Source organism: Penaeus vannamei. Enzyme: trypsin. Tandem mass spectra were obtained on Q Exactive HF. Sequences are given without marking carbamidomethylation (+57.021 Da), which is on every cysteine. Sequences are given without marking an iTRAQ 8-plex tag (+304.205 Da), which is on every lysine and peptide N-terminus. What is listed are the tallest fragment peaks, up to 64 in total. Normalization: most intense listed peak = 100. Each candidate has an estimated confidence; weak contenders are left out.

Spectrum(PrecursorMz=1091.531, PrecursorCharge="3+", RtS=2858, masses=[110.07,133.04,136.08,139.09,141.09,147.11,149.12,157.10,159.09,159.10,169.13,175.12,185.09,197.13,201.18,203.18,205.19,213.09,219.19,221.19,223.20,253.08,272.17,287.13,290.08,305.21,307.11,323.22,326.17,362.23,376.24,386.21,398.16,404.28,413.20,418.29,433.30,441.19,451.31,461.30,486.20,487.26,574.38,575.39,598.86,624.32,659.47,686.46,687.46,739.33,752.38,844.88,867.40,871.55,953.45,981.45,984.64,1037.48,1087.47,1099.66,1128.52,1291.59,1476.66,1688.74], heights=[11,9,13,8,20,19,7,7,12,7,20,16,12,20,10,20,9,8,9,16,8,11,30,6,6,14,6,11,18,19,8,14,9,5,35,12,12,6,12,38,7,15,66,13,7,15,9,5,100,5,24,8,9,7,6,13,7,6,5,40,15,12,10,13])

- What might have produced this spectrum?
  * GVLLPSIDPVECPDGQYFNDQHTNPR 99%

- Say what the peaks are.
  110.07 = imm. H | 133.04 = imm. C(cam) | 136.08 = imm. Y | 157.10 = internal-PS-CO | 169.13 = internal-PV-CO | 175.12 = y1 | 185.09 = internal-PS | 197.13 = internal-PV | 213.09 = internal-DP | 272.17 = y2 | 290.08 = internal-EC | 326.17 = internal-IDP | 386.21 = y3 | 398.16 = internal-PDGQ | 413.20 = internal-PSID | 433.30 = a2 | 441.19 = internal-DPVE | 461.30 = b2 | 486.20 = internal-PVEC | 487.26 = y4 | 574.38 = b3 | 624.32 = y5 | 687.46 = b4 | 752.38 = y6 | 844.88 = y14++ | 867.40 = y7 | 871.55 = b6 | 981.45 = y8 | 984.64 = b7 | 1087.47 = y18++ | 1099.66 = b8 | 1128.52 = y9 | 1291.59 = y10 | 1476.66 = y12 | 1688.74 = y14

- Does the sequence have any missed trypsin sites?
  None.

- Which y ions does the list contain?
  y1, y2, y3, y4, y5, y6, y7, y8, y9, y10, y12, y14 and y18.

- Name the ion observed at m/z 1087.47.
  m/z 1087.47, ion y18++, the last 18 residues (PVECPDGQYFNDQHTNPR), charge 2+.

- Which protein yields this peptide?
  Peritrophin-44-like protein (C7M84_008578, A0A423T995), residues 55 to 80.